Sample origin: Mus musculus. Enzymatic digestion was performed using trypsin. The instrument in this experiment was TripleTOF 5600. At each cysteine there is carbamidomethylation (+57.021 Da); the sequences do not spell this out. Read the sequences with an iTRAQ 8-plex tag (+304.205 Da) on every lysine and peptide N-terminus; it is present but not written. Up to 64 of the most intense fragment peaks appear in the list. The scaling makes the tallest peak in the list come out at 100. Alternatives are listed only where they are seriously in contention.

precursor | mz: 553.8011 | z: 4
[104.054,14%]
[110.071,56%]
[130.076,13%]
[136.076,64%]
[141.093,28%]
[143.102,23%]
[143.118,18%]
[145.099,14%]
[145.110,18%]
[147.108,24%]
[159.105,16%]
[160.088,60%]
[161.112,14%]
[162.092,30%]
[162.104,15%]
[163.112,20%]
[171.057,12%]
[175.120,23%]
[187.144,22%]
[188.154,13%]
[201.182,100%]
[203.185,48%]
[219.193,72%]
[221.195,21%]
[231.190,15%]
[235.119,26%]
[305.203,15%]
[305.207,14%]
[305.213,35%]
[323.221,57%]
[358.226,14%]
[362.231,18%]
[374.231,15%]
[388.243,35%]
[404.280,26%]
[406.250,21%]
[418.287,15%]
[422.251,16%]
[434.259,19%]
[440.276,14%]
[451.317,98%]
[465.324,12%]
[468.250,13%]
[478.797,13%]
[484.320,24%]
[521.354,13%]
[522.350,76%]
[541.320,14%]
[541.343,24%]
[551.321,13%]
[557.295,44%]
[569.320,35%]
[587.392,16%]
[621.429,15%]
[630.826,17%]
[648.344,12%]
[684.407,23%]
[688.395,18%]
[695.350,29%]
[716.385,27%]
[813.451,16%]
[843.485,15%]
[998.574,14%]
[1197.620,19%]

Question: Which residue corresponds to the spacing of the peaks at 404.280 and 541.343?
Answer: A difference of 137.063 is observed; it matches histidine (H), residue mass 137.059.

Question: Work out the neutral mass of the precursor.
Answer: Applying (m/z − 1.00728) × 4 yields 2211.175 Da.

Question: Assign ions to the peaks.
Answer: 451.317 [y1] | 522.350 [y2] | 621.429 [y3] | 404.280 [b1] | 541.343 [b2] | 998.574 [b6] | 557.295 [b7++] | 630.826 [b8++] | 695.350 [b9++] | 1197.620 [y8-NH3] | 362.231 [b4-H2O++] | 104.054 [imm M] | 110.071 [imm H] | 305.213 [cleaved tag]

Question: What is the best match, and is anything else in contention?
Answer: VHVTQEDFEMAVAK
Probability: 0.99
Other contenders: none

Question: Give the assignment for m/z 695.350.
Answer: Identity of m/z 695.350: b9++ - the first 9 residues (VHVTQEDFE), charge 2+.

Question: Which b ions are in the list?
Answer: b1, b2, b6, b7, b8 and b9.

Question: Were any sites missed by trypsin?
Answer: Zero.

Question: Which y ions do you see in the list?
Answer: y1, y2 and y3.